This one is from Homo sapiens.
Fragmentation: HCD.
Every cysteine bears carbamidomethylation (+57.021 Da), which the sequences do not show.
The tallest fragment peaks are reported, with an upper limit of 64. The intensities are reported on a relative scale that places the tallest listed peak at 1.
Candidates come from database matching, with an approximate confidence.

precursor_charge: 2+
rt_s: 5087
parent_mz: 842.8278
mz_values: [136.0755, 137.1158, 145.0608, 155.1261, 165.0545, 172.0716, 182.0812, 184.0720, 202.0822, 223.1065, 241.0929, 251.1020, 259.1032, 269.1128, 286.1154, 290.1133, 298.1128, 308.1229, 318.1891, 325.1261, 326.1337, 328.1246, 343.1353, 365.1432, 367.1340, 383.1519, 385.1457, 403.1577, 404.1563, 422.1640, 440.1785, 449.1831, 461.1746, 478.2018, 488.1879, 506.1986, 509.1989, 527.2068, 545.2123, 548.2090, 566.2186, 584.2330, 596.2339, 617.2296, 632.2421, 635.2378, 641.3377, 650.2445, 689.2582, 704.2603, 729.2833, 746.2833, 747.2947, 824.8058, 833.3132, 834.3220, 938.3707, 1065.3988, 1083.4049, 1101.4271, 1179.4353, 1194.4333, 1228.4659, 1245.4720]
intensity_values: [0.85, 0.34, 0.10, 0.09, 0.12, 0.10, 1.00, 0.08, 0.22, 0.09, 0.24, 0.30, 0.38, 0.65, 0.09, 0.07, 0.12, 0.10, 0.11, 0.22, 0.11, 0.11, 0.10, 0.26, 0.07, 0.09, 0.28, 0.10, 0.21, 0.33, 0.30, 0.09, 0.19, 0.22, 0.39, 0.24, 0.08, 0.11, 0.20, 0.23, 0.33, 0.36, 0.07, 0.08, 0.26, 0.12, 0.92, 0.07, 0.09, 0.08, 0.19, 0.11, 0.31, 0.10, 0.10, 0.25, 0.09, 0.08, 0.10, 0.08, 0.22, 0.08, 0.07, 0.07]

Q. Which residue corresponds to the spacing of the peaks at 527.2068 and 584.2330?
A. The peaks are 57.0262 apart, matching glycine (G) with residue mass 57.0215.

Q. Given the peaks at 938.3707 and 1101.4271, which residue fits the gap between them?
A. The spacing of 163.0564 matches tyrosine (Y), whose residue mass is 163.0633.

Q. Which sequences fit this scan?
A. GGGGGGYGSGGSSYGSGGGSY
Estimated probability: 0.99

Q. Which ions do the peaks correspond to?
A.
* 136.0755 = imm. Y
* 145.0608 = int(GS)
* 172.0716 = b3
* 182.0812 = y1
* 184.0720 = int(GSG-18)
* 202.0822 = int(GSG)
* 251.1020 = y2-18
* 259.1032 = int(GSGG)
* 269.1128 = y2
* 286.1154 = b5
* 308.1229 = y3-18
* 325.1261 = b6-18
* 326.1337 = y3
* 343.1353 = b6
* 365.1432 = y4-18
* 383.1519 = y4
* 422.1640 = y5-18
* 440.1785 = y5
* 478.2018 = a7
* 488.1879 = b7-18
* 506.1986 = b7
* 509.1989 = y6-18
* 527.2068 = y6
* 545.2123 = b8-18
* 566.2186 = y7-18
* 584.2330 = y7
* 632.2421 = b9-18
* 650.2445 = b9
* 689.2582 = b10-18
* 729.2833 = y8-18
* 746.2833 = b11-18
* 747.2947 = y8
* 833.3132 = b12-18
* 834.3220 = y9
* 938.3707 = b13
* 1083.4049 = b14-18
* 1101.4271 = b14
* 1179.4353 = y14
* 1245.4720 = b16

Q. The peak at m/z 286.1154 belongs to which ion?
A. m/z 286.1154, ion b5, the first 5 residues (GGGGG), charge 1+.

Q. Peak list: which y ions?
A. y1, y2, y3, y4, y5, y6, y7, y8, y9 and y14.